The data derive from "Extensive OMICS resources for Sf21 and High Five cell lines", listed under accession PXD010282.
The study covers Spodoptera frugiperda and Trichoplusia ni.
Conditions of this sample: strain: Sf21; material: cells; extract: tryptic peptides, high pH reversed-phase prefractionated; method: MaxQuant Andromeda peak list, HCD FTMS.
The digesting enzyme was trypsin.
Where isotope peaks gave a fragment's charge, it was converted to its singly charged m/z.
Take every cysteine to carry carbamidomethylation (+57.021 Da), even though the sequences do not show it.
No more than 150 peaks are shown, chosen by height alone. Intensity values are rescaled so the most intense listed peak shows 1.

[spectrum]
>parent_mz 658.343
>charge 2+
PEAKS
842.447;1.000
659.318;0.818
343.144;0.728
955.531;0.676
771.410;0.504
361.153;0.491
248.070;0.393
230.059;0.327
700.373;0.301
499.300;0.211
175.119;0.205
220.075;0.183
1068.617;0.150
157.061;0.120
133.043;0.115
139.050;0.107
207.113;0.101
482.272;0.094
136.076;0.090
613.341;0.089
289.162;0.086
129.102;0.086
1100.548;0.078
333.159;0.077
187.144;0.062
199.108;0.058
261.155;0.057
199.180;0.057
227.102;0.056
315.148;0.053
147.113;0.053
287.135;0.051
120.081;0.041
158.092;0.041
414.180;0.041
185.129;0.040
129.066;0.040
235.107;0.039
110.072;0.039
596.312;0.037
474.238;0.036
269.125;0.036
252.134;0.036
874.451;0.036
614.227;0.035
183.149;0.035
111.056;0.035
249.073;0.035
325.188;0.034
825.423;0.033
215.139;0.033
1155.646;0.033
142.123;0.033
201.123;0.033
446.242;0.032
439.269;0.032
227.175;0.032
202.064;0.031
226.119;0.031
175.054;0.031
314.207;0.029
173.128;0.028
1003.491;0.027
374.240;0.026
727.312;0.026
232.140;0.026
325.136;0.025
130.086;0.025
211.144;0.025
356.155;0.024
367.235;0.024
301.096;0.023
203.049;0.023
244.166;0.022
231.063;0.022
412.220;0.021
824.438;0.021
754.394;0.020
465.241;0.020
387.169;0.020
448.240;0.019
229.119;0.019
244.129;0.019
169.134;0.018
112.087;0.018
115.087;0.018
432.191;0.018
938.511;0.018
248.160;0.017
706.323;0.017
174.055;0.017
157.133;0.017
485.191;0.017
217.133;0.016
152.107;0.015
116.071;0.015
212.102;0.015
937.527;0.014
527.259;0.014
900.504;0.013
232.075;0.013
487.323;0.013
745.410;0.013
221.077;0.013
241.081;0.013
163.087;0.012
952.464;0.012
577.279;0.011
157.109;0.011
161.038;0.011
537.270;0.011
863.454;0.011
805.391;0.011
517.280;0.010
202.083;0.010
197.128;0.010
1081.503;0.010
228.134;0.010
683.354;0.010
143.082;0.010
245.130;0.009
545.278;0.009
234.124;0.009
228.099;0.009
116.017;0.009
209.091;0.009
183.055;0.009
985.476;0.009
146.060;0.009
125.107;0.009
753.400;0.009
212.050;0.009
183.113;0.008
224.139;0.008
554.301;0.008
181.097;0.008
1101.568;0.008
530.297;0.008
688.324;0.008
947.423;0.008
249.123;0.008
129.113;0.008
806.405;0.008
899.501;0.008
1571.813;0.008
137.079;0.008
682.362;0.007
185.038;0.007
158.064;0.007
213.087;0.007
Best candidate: CSIIAASNPIGGR [0.99]
Modifications: only the fixed ones | Monoisotopic mass: 1314.6714 Da | Explained intensity: 67% | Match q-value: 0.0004 | Precursor neutral mass: 1314.671 Da
Peak identities: 175.119 [y1], 232.140 [y2], 289.162 [y3], 499.300 [y5], 613.341 [y6], 700.373 [y7], 771.410 [y8], 842.447 [y9], 955.531 [y10], 1068.617 [y11], 1155.646 [y12], 248.070 [b2], 361.153 [b3], 474.238 [b4], 545.278 [b5], 157.109 [y1-H2O], 158.092 [y1-NH3], 482.272 [y5-NH3], 596.312 [y6-NH3], 682.362 [y7-H2O], 683.354 [y7-NH3], 753.400 [y8-H2O], 824.438 [y9-H2O], 825.423 [y9-NH3], 937.527 [y10-H2O], 938.511 [y10-NH3], 230.059 [b2-H2O], 343.144 [b3-H2O], 527.259 [b5-H2O], 133.043 [a1], 220.075 [a2], 333.159 [a3], 446.242 [a4], 517.280 [a5], 115.087 [AA-CO internal], 143.082 [AA internal], 157.133 [IA-CO internal], 173.128 [SI-CO internal], 183.113 [SI-H2O internal], 183.149 [PI-CO internal], 185.129 [IA internal], 199.180 [II-CO internal], 201.123 [SI internal], 202.083 [SN internal], 211.144 [PI internal], 212.102 [NP internal], 227.175 [II internal], 228.134 [IGG internal], 314.207 [SII internal], 325.188 [NPI internal], 412.220 [SNPI internal], 112.087 [imm(R-NH3)], 129.113 [imm(R)], 221.077 [a2+i], 231.063 [b2-H2O+i], 249.073 [b2+i]